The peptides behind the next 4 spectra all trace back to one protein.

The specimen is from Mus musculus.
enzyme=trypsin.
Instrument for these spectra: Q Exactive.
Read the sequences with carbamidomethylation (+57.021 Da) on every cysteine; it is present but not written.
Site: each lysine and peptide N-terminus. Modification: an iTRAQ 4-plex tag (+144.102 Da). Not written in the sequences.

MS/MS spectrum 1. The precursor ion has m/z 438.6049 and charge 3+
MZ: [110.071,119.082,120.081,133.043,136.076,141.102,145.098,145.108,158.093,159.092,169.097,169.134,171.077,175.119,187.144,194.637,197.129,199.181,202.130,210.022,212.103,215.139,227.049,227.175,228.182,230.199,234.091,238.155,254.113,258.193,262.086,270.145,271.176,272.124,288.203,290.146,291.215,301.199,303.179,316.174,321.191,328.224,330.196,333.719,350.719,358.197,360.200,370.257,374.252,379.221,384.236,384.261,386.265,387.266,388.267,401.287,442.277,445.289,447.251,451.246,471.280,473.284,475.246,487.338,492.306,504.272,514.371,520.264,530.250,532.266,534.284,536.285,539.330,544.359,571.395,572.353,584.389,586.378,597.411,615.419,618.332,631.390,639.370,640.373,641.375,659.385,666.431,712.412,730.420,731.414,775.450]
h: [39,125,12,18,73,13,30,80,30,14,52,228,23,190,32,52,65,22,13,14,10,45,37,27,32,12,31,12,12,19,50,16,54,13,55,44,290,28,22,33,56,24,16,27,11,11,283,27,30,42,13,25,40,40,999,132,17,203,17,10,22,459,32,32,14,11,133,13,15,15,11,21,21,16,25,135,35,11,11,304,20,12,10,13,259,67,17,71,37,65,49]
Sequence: GTGIVSAPVPK
How sure: 0.99
Interpreted peaks: 141.102 (int. AP-CO), 145.108 (whole tag), 169.097 (int. AP), 169.134 (int. PV-CO), 194.637 (y2++), 197.129 (int. PV), 202.130 (b1), 291.215 (y1), 303.179 (b2), 360.200 (b3), 370.257 (y2-H2O), 388.267 (y2), 445.289 (a4), 473.284 (b4), 487.338 (y3), 544.359 (a5), 572.353 (b5), 584.389 (y4), 631.390 (a6), 641.375 (b6-H2O), 659.385 (b6), 712.412 (b7-H2O), 730.420 (b7)

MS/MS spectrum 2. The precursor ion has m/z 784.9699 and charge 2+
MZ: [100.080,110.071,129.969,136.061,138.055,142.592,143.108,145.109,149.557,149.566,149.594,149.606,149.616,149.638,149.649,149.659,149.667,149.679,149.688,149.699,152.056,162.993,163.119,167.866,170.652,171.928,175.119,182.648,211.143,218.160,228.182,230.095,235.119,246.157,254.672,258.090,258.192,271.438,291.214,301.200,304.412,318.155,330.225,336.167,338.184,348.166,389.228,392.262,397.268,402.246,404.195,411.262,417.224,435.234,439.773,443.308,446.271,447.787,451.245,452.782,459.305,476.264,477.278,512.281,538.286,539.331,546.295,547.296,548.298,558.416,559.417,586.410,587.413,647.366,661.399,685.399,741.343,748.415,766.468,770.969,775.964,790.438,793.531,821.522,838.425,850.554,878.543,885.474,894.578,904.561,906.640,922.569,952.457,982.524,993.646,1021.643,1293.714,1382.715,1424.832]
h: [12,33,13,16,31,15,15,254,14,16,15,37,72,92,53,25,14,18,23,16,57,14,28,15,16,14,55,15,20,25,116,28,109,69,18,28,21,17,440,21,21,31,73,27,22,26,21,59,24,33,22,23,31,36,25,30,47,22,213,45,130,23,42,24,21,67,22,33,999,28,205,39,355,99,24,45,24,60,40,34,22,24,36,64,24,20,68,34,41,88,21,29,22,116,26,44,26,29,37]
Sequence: IGKPHTVPCK
How sure: 0.99
Interpreted peaks: 110.071 (imm. H), 145.109 (whole tag), 230.095 (int. PC-CO), 235.119 (int. PH), 258.090 (int. PC), 258.192 (b1), 291.214 (y1), 318.155 (int. PHT-H2O), 330.225 (int. GK), 336.167 (int. PHT), 338.184 (int. HTV), 411.262 (b5++), 435.234 (int. PHTV), 451.245 (y2), 452.782 (b6-H2O++), 548.298 (y3), 559.417 (a3), 587.413 (b3), 647.366 (y4), 748.415 (y5), 775.964 (parent-H2O++), 793.531 (a5), 821.522 (b5), 885.474 (y6), 894.578 (a6), 904.561 (b6-H2O), 922.569 (b6), 982.524 (y7), 993.646 (a7), 1021.643 (b7)

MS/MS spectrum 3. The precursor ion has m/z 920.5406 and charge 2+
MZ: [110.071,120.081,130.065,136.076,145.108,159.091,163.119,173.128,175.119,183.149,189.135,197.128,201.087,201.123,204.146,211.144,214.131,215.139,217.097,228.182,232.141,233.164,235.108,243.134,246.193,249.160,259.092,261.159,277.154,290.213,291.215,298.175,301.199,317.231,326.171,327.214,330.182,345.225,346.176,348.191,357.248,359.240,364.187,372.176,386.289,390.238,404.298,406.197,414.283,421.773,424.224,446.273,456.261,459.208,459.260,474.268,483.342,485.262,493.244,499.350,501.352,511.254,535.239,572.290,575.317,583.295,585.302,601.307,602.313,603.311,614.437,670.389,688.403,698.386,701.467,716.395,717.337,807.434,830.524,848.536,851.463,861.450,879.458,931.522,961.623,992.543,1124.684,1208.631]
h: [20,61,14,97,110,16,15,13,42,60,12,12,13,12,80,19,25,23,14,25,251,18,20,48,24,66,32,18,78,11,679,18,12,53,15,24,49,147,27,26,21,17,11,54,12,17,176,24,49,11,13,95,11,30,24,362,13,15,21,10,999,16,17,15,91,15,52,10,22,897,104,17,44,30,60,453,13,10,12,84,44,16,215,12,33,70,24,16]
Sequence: SLEEIYLFSLPIK
How sure: 0.99
Interpreted peaks: 120.081 (imm. F), 136.076 (imm. Y), 145.108 (whole tag), 173.128 (int. SL-CO), 183.149 (int. LP-CO), 201.123 (int. SL), 204.146 (a1), 211.144 (int. LP), 215.139 (int. LE-CO), 217.097 (int. FS-H2O), 232.141 (b1), 233.164 (int. LF-CO), 235.108 (int. FS), 243.134 (int. LE), 249.160 (int. IY-CO), 259.092 (int. EE), 261.159 (int. LF), 277.154 (int. IY), 291.215 (y1), 298.175 (int. SLP), 317.231 (a2), 327.214 (b2-H2O), 330.182 (int. LFS-H2O), 345.225 (b2), 348.191 (int. LFS), 372.176 (int. LEE), 386.289 (y2-H2O), 390.238 (int. IYL), 404.298 (y2), 406.197 (int. EIY), 424.224 (int. YLF), 446.273 (a3), 456.261 (b3-H2O), 474.268 (b3), 483.342 (y3-H2O), 485.262 (int. LEEI), 501.352 (y3), 511.254 (int. YLFS), 535.239 (int. EEIY), 575.317 (a4), 585.302 (b4-H2O), 603.311 (b4), 614.437 (y4), 688.403 (a5), 698.386 (b5-H2O), 701.467 (y5), 716.395 (b5), 830.524 (y6-H2O), 848.536 (y6), 851.463 (a6), 861.450 (b6-H2O), 879.458 (b6), 961.623 (y7), 992.543 (b7), 1124.684 (y8), 1208.631 (b9-H2O)

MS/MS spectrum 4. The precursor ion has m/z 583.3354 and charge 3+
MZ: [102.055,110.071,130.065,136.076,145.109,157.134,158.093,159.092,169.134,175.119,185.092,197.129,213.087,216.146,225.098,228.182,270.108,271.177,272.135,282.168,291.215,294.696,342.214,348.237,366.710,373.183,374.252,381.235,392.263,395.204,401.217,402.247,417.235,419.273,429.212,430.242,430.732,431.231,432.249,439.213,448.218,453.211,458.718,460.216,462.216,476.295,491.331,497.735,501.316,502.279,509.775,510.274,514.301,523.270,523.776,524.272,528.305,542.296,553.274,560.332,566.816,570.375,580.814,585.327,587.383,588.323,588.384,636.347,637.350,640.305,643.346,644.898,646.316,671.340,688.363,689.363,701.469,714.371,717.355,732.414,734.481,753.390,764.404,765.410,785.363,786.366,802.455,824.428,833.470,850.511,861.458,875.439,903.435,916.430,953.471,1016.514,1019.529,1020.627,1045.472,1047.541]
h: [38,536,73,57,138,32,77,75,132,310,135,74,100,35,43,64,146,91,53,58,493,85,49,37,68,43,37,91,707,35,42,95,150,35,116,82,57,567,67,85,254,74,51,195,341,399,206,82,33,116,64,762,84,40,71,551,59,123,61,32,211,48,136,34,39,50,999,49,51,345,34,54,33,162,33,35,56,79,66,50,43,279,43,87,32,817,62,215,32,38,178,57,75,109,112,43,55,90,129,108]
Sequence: AEDKEWIPVTK
How sure: 0.99
Interpreted peaks: 102.055 (imm. E), 145.109 (whole tag), 159.092 (imm. W), 216.146 (b1), 291.215 (y1), 294.696 (y4++), 366.710 (b4++), 374.252 (y2-H2O), 392.263 (y2), 429.212 (int. EWI), 431.231 (b5++), 460.216 (b3), 491.331 (y3), 524.272 (b6++), 570.375 (y4-H2O), 580.814 (b7++), 588.323 (int. KEW), 588.384 (y4), 644.898 (y8++), 646.316 (int. EDKE), 701.469 (y5), 732.414 (b4), 861.458 (b5), 1047.541 (b6)

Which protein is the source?
Small ribosomal subunit protein uS5 (Rps2, P25444).

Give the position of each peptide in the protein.
AEDKEWIPVTK (55-65), SLEEIYLFSLPIK (77-89), IGKPHTVPCK (174-183), GTGIVSAPVPK (201-211).

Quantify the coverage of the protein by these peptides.
Coverage by residue: 45 of 293 (15%).